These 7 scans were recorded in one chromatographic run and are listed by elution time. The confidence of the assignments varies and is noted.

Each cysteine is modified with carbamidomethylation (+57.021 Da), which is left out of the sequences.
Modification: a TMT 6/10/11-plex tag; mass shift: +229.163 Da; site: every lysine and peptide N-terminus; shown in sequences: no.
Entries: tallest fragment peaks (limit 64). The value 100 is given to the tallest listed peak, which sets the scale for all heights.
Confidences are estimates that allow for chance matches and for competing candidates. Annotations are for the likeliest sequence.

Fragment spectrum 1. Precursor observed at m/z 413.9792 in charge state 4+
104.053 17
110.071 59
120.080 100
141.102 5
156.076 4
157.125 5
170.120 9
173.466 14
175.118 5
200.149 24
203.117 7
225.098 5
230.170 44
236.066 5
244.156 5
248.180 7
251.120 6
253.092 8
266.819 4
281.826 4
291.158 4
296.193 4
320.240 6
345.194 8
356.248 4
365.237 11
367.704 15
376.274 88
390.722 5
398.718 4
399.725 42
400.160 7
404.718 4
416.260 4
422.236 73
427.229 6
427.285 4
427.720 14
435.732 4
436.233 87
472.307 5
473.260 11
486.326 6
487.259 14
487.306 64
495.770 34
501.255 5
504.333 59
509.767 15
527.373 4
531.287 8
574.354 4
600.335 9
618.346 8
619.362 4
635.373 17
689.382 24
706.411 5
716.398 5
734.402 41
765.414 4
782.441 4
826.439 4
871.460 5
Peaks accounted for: none
Call: unknown

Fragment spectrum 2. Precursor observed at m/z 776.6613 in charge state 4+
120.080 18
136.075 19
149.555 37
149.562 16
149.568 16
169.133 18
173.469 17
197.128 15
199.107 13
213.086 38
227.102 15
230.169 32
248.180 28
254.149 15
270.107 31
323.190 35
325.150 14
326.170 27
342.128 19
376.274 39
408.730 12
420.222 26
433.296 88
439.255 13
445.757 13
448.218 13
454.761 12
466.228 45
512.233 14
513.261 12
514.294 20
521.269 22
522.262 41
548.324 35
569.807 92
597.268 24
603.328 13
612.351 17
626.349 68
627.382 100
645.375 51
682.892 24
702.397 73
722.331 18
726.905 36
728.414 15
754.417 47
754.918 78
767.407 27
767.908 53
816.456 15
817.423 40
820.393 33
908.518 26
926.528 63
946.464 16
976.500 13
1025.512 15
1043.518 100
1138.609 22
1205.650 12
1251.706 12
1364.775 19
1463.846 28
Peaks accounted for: 376.274 = y1, 433.296 = y2, 548.324 = y3, 645.375 = y4, 323.190 = y4^2+, 702.397 = y5, 817.423 = y6, 946.464 = y7, 1043.518 = y8, 522.262 = y8^2+, 722.331 = y12^2+, 820.393 = y14^2+, 514.294 = b2, 627.382 = b3, 926.528 = b6, 1138.609 = b8, 569.807 = b8^2+, 626.349 = b9^2+, 1364.775 = b10, 682.892 = b10^2+, 1463.846 = b11, 1025.512 = y8-18, 513.261 = y8-18^2+, 908.518 = b6-18, 454.761 = b6-18^2+, 169.133 = int(VP-28), 197.128 = int(VP), 199.107 = int(PT), 213.086 = int(PD), 227.102 = int(PE), 254.149 = int(PVG), 270.107 = int(GPD), 326.170 = int(PDL), 342.128 = int(PED), 439.255 = int(PDLL), 466.228 = int(PVGPD), 512.233 = int(PTTPD), 597.268 = int(PVGPDM), 120.080 = imm. F, 230.169 = intact tag
Call: HFLPTTPDLLVPVGPDMPEDGPDGK at M+1
Confidence in the match: high, 99%
Next best: -
Modified residues: only the fixed ones
Cleavages seen: 16 of 24
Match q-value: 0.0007
Protein match: Dephospho-CoA kinase-like protein (CTHT_0024520, G0S5E5)
Protein positions: 54-78

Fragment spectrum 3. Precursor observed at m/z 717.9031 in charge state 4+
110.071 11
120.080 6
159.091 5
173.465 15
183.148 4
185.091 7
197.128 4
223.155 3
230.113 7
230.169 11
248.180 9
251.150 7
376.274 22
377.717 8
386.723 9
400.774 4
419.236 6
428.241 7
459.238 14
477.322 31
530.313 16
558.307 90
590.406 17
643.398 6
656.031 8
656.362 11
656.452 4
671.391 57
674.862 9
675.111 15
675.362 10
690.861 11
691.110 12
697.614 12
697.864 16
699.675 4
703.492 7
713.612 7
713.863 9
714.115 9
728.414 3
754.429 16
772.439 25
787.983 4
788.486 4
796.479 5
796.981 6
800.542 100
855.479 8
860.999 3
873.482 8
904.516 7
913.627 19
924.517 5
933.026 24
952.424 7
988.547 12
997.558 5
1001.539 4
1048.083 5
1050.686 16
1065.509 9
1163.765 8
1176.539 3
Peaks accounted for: 376.274 = y1, 477.322 = y2, 590.406 = y3, 703.492 = y4, 800.542 = y5, 400.774 = y5^2+, 913.627 = y6, 1050.686 = y7, 1163.765 = y8, 796.479 = y11^2+, 860.999 = y12^2+, 904.516 = y13^2+, 933.026 = y14^2+, 459.238 = b3, 558.307 = b4, 671.391 = b5, 772.439 = b6, 873.482 = b7, 1001.539 = b8, 924.517 = y14-17^2+, 988.547 = y15-17^2+, 754.429 = b6-18, 855.479 = b7-18, 530.313 = a4, 643.398 = a5, 223.155 = int(LH-28), 230.113 = int(TQ), 251.150 = int(LH), 110.071 = imm. H, 159.091 = imm. W, 230.169 = intact tag, 796.981 = y11^2+ 13C
Call: DGGVITTQGSENQWLHLPLITK at M+3
Confidence in the match: high, 99%
Next best: -
Modified residues: only the fixed ones
Cleavages seen: 17 of 21
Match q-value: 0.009
Protein match: Spermidine synthase-like protein (CTHT_0062570, G0SE62)
Protein positions: 195-216

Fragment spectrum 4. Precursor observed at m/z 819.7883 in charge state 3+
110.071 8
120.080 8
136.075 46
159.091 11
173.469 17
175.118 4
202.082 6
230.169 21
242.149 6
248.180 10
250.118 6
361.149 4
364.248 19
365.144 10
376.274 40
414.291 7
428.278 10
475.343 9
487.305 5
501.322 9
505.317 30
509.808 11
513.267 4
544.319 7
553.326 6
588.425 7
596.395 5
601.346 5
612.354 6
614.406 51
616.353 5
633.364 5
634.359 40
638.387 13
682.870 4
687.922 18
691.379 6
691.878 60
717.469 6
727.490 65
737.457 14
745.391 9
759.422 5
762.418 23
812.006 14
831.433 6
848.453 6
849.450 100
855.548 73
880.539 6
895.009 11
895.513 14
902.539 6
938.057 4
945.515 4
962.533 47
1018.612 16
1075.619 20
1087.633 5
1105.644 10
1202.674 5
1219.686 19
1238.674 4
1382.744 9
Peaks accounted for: 376.274 = y1, 505.317 = y2, 634.359 = y3, 762.418 = y4, 849.450 = y5, 962.533 = y6, 1075.619 = y7, 1238.674 = y8, 414.291 = b2, 501.322 = b3, 614.406 = b4, 727.490 = b5, 855.548 = b6, 1018.612 = b7, 1105.644 = b8, 1219.686 = b9, 1382.744 = b10, 487.305 = y2-18, 616.353 = y3-18, 745.391 = y4-17, 831.433 = y5-18, 945.515 = y6-17, 596.395 = b4-18, 1087.633 = b8-18, 202.082 = int(SN), 242.149 = int(IQ), 365.144 = int(YSN), 136.075 = imm. Y, 230.169 = intact tag
Call: AISLIQYSNYLISQEQ[Deamidated]K
Confidence in the match: high, 99%
Next best: -
Modified residues: deamidation on Q16
Cleavages seen: 15 of 16
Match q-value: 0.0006
Protein match: Glucoamylase (CTHT_0020730, G0S3E5)
Protein positions: 190-206

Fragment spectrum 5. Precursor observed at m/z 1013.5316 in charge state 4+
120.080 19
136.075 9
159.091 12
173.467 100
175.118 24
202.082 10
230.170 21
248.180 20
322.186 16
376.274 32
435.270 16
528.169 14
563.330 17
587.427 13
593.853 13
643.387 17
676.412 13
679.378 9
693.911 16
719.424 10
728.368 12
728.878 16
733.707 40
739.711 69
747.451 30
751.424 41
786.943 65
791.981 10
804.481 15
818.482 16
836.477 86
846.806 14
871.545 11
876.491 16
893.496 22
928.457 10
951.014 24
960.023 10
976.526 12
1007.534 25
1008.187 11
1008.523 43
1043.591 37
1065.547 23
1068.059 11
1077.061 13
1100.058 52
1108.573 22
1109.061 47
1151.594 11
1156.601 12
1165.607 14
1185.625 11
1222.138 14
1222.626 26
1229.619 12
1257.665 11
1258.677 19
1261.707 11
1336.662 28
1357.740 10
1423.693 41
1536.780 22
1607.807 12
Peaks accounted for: 175.118 = y1, 322.186 = y2, 435.270 = y3, 563.330 = y4, 676.412 = y5, 747.451 = y6, 876.491 = y7, 1007.534 = y8, 1108.573 = y9, 1222.626 = y10, 1336.662 = y11, 1423.693 = y12, 1536.780 = y13, 1607.807 = y14, 587.427 = b1, 593.853 = b6^2+, 643.387 = b7^2+, 693.911 = b8^2+, 751.424 = b9^2+, 786.943 = b10^2+, 836.477 = b11^2+, 893.496 = b12^2+, 951.014 = b13^2+, 1008.523 = b14^2+, 1065.547 = b15^2+, 1109.061 = b16^2+, 1165.607 = b17^2+, 1222.138 = b18^2+, 1257.665 = b19^2+, 1100.058 = b16-18^2+, 1156.601 = b17-18^2+, 202.082 = int(NS), 120.080 = imm. F, 230.170 = intact tag
Call: KPNQLM[Oxidation]VTDAVNDDNSIIALSNNTMEALQLFR at M+1
Confidence in the match: high, 99%
Next best: -
Modified residues: oxidation on M6
Cleavages seen: 27 of 31
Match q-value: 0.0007
Protein match: Putative cell division control protein (CTHT_0027280, G0S6Y2)
Protein positions: 38-69

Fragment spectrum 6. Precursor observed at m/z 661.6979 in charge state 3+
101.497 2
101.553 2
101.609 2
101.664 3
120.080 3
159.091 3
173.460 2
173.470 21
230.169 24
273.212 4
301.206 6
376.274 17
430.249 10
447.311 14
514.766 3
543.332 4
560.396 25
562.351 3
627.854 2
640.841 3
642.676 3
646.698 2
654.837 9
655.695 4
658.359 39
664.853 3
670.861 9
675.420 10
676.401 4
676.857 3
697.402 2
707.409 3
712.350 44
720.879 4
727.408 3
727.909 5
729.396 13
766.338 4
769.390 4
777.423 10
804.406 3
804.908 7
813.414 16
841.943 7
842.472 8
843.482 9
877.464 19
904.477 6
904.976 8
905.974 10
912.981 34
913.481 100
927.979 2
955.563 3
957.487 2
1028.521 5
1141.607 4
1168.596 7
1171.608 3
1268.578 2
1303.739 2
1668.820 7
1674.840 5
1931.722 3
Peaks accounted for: 376.274 = y1, 447.311 = y2, 560.396 = y3, 675.420 = y4, 957.487 = y6, 1028.521 = y7, 514.766 = y7^2+, 1141.607 = y8, 627.854 = y9^2+, 720.879 = y11^2+, 777.423 = y12^2+, 841.943 = y13^2+, 301.206 = b1, 430.249 = b2, 543.332 = b3, 658.359 = b4, 729.396 = b5, 842.472 = b6, 955.563 = b7, 273.212 = a1, 655.695 = precursor-18^3+, 230.169 = intact tag
Call: AELDALLAMEDLAK with a sodium ion in place of a proton (+21.982 Da) (unlocalised)
Confidence in the match: fairly high, 90%
Next best: -
Protein match: Small COPII coat GTPase SAR1 (CTHT_0024190, G0S5B2)
Protein positions: 108-121

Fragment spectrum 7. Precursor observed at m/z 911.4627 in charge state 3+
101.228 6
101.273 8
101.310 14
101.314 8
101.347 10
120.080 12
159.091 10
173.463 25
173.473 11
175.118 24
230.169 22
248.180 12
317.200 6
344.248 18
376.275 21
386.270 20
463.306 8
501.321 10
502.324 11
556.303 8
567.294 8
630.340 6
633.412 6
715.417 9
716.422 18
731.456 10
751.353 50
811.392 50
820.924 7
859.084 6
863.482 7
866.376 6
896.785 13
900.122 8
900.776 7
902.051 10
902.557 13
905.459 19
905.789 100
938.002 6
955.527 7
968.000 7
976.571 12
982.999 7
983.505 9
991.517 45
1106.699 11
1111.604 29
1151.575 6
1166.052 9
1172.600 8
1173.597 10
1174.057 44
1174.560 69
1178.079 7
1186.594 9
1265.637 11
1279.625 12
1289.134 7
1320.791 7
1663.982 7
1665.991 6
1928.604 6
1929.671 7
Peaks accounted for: none
Call: unidentified

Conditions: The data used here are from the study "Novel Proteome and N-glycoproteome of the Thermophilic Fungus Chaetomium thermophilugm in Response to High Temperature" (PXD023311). Sampled organism(s): Thermochaetoides thermophila. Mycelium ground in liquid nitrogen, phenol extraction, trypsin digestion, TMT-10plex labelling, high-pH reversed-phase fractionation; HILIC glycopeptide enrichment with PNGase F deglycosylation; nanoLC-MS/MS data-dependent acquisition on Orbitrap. The sample: strain: CGMCC 3.17990; material: mycelium; medium: CCM medium; time: 3 days growth; temperature: 30, 50 and 55 °C mixed in one TMT set; fraction: 14. Enzyme: trypsin. Spectra were recorded on Q Exactive Plus using HCD fragmentation.